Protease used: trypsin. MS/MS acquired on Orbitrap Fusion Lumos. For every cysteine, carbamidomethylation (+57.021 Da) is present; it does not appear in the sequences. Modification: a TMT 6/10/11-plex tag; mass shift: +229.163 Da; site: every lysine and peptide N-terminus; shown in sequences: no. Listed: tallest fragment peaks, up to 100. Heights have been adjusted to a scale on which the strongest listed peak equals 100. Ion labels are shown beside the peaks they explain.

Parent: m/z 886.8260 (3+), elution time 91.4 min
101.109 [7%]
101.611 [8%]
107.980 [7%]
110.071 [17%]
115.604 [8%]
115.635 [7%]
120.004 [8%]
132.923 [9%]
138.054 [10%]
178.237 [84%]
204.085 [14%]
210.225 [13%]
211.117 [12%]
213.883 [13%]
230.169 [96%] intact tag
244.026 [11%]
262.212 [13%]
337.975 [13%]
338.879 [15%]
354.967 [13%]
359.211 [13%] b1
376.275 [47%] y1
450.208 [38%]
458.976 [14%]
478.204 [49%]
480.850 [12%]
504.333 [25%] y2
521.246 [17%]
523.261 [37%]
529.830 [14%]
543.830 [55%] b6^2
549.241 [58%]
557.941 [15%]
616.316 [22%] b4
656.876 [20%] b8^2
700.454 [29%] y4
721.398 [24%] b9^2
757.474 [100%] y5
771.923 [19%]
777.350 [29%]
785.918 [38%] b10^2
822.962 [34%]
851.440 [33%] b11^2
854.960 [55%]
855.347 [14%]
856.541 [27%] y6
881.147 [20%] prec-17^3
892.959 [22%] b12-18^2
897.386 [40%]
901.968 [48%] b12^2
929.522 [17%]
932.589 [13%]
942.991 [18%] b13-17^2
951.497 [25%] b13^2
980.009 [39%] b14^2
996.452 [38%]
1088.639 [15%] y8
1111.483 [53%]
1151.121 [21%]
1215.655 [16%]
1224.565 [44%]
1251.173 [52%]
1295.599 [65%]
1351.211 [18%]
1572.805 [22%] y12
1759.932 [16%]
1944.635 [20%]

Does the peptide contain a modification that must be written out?
No modification to report.

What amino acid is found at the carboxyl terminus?
K, lysine.

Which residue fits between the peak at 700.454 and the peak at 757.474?
The interval measures 57.020 and matches glycine (G), residue mass 57.021.

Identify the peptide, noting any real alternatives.
EAGELKPEEEMTVGPVQK - very high

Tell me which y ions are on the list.
y1, y2, y4, y5, y6, y8 and y12.